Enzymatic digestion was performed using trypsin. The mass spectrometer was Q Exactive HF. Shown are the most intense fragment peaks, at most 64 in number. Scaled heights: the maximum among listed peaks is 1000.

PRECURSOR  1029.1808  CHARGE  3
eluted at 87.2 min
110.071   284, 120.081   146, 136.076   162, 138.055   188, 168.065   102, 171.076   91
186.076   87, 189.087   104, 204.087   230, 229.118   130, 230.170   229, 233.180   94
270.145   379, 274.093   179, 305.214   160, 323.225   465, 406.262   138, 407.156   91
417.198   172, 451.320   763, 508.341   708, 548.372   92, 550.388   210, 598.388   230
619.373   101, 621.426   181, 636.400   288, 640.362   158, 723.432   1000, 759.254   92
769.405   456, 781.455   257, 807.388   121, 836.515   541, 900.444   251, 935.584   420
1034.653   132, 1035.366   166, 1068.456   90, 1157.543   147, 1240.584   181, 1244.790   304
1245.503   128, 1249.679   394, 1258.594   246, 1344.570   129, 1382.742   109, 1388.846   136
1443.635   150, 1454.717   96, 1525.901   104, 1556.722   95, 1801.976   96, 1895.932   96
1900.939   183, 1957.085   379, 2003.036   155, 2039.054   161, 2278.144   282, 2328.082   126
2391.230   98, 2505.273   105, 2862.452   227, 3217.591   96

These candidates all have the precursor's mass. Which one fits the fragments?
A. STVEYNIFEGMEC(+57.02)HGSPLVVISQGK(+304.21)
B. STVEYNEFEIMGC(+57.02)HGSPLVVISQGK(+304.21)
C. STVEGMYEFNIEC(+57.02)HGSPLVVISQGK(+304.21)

Answer: A
The b and y ion matches total 14 for A, 12 for B and 12 for C.

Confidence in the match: secure, 99%
Peak assignments: {"110.071": "immonium H", "120.081": "immonium F", "136.076": "immonium Y", "171.076": "b2-H2O", "189.087": "b2", "229.118": "internal-VE", "270.145": "b3-H2O", "305.214": "cleaved tag", "407.156": "internal-EYN", "417.198": "b4", "451.320": "y1", "508.341": "y2", "619.373": "y3-NH3", "636.400": "y3", "723.432": "y4", "807.388": "b7", "836.515": "y5", "935.584": "y6", "1034.653": "y7", "1244.790": "y9", "1388.846": "y11", "1525.901": "y12", "2003.036": "y16"}